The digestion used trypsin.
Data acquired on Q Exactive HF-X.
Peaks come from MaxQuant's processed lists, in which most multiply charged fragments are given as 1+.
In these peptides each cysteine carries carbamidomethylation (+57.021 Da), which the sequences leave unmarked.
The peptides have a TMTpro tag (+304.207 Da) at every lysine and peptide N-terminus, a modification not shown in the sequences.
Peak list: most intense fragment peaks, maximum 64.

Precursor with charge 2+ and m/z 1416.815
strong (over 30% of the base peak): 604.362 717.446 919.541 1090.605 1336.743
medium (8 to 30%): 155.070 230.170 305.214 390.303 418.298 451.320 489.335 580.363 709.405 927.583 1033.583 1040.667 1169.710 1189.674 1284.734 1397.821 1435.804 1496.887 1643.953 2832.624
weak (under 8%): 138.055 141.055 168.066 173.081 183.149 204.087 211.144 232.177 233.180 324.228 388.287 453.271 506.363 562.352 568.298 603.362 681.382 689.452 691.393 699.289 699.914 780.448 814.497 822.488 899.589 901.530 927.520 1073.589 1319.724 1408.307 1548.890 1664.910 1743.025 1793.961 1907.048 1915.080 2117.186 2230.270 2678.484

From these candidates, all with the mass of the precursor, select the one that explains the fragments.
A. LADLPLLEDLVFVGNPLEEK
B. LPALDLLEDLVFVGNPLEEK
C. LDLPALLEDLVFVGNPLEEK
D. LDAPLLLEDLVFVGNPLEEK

The answer is A. Matching b and y ions: 24 for A, 21 for B, 21 for C and 22 for D.

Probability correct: 99%
Peaks accounted for:
y1: 451.320
y2: 580.363
y3: 709.405
y4: 822.488
y5: 919.541
y6: 1033.583
y7: 1090.605
y8: 1189.674
y9: 1336.743
y10: 1435.804
y11: 1548.890
b1: 418.298
b2: 489.335
b3: 604.362
b4: 717.446
b5: 814.497
b6: 927.583
b7: 1040.667
b8: 1169.710
b9: 1284.734
b10: 1397.821
b11: 1496.887
b12: 1643.953
b13: 1743.025
y2-H2O: 562.352
y3-H2O: 691.393
y5-H2O: 901.530
y7-NH3: 1073.589
y9-NH3: 1319.724
a1: 390.303
a4: 689.452
a6: 899.589
precursor-NH3^2: 1408.307
precursor: 2832.624
internal LP-CO: 183.149
internal LP: 211.144
internal LPL: 324.228
internal PLLE: 453.271
internal PLLED: 568.298
internal PLLEDL: 681.382
whole tag: 305.214